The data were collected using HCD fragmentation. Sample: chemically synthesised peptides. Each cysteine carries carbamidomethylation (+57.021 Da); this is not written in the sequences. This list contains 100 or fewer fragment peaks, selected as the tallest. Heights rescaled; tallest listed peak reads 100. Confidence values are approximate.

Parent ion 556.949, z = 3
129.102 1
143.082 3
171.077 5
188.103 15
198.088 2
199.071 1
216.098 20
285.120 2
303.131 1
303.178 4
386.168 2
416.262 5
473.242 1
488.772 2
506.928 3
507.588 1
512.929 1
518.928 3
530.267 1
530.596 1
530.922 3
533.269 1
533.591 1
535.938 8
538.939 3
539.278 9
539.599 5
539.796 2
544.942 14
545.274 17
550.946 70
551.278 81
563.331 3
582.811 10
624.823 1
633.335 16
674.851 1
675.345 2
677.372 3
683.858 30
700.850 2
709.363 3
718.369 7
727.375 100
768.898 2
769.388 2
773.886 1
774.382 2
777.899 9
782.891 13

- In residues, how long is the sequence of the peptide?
  16 residues long.

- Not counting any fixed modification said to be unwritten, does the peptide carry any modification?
  Negative.

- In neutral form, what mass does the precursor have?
  M = (m/z − 1.00728) × 3 = 1667.825 Da.

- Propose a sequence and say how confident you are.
  NTSTTSTGNKNFLAGR (confidence 0.99)

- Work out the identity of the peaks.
  a2 at 188.103 | b2-H2O at 198.088 | b2-NH3 at 199.071 | b2 at 216.098 | b3-H2O at 285.120 | b3 at 303.131 | y3 at 303.178 | b4-H2O at 386.168 | y4 at 416.262 | y9^2 at 488.772 | p-H2O^3 at 550.946 | p-NH3^3 at 551.278 | y5 at 563.331 | y11^2 at 582.811 | y12-NH3^2 at 624.823 | y12^2 at 633.335 | y13-H2O^2 at 674.851 | y13-NH3^2 at 675.345 | y6 at 677.372 | y13^2 at 683.858 | y14-H2O^2 at 718.369 | y14^2 at 727.375 | y15-H2O^2 at 768.898 | y15-NH3^2 at 769.388 | y15^2 at 777.899

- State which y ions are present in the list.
  y3, y4, y5, y6, y9, y11, y12, y13, y14 and y15.

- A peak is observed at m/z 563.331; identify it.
  The ion y5 accounts for m/z 563.331: the last 5 residues (FLAGR), charge 1+.

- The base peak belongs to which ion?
  The peak at m/z 727.375 is y14^2: the last 14 residues (STTSTGNKNFLAGR), charge 2+.